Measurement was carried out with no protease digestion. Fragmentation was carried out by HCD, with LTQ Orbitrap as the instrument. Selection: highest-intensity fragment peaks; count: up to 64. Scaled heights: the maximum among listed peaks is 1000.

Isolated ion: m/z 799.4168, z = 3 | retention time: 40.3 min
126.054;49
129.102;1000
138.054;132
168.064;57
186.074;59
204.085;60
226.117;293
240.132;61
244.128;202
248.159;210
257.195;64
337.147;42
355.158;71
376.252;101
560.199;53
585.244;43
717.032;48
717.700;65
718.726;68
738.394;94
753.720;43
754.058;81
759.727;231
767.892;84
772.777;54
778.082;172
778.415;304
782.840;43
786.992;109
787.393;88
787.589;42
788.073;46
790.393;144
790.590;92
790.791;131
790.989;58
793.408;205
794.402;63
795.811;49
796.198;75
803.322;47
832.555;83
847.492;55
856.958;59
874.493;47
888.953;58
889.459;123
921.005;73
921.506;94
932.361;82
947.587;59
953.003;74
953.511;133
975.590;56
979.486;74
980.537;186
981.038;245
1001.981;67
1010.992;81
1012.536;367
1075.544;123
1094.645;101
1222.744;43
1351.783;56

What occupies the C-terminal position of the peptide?
Threonine (T).

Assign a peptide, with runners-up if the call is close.
(+42.01)-SDKPDM(+15.99)AEIEKFDKSKLKKT
Match confidence: secure
Other contenders: n/a

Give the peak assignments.
248.159 y2; 376.252 y3; 832.555 y7; 947.587 y8; 1094.645 y9; 1222.744 y10; 1351.783 y11; 1012.536 y17++; 585.244 b5; 803.322 b7; 932.361 b8; 782.840 b13++; 1010.992 b17++; 980.537 y17-CH4SO++; 355.158 b3-H2O; 1001.981 b17-H2O++; 778.082 precursor-CH4SO+++; 793.408 precursor-H2O+++; 560.199 internal-PDM(+15.99)AE; 778.415 precursor-CH4SO+++ isotope; 981.038 y17-CH4SO++ isotope

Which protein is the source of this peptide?
Thymosin beta-4 (TMSB4X, P62328), residues 2 to 21.

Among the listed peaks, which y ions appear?
y2, y3, y7, y8, y9, y10, y11 and y17.

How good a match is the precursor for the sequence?
Error -0.8 ppm vs. calculated m/z 799.4174.

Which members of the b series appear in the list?
b5, b7, b8, b13 and b17.